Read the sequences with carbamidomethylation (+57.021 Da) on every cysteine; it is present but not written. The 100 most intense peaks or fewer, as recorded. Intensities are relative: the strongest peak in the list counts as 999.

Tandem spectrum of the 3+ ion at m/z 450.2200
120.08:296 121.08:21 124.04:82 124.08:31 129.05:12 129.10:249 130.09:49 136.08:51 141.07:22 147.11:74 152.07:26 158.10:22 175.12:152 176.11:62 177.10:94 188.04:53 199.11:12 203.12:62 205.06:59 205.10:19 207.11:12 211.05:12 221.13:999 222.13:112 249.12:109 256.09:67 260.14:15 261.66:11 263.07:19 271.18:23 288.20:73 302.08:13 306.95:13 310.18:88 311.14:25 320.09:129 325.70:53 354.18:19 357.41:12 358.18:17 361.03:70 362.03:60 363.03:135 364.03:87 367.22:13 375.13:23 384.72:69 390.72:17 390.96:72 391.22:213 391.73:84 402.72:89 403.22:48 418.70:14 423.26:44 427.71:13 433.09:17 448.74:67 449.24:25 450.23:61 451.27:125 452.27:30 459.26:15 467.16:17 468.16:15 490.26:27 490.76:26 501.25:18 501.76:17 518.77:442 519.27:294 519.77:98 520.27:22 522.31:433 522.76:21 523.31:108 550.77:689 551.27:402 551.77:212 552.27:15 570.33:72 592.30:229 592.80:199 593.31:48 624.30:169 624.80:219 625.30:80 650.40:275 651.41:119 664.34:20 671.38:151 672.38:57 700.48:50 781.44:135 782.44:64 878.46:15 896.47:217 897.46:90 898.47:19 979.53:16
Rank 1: TFGM(+15.99)DMKAYLR
Probability correct: 99%
Organism: Homo sapiens | Neutral mass: 1347.638 Da | Residues the ladder does not order: G3-M4, A8-Y9
Assigned peaks: 120.08 (immonium F); 121.08 (immonium F+i); 136.08 (immonium Y); 175.12 (y1); 177.10 (internal FG-CO); 205.06 (internal GM(+15.99)); 205.10 (internal FG); 221.13 (a2); 222.13 (a2+i); 249.12 (b2); 260.14 (internal MK); 261.66 (y4^2); 263.07 (internal M(+15.99)D); 271.18 (y2-NH3); 288.20 (y2); 320.09 (internal GM(+15.99)D); 325.70 (y5^2); 391.22 (y6^2); 391.73 (y6^2+i); 467.16 (internal FGM(+15.99)D); 518.77 (y9-CH4SO^2); 519.27 (y9-CH4SO^2+i); 519.77 (y9-CH4SO^2+2i); 520.27 (y9-CH4SO^2+3i); 522.31 (y4); 523.31 (y4+i); 550.77 (y9^2); 551.27 (y9^2+i); 551.77 (y9^2+2i); 552.27 (y9^2+3i); 592.30 (y10-CH4SO^2); 592.80 (y10-CH4SO^2+i); 593.31 (y10-CH4SO^2+2i); 624.30 (y10^2); 624.80 (y10^2+i); 625.30 (y10^2+2i); 650.40 (y5); 651.41 (y5+i); 781.44 (y6); 782.44 (y6+i); 878.46 (y7-H2O); 896.47 (y7)

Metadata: The analysed material came from Homo sapiens. The protein sample was treated with trypsin for digestion. The fragmentation method was HCD.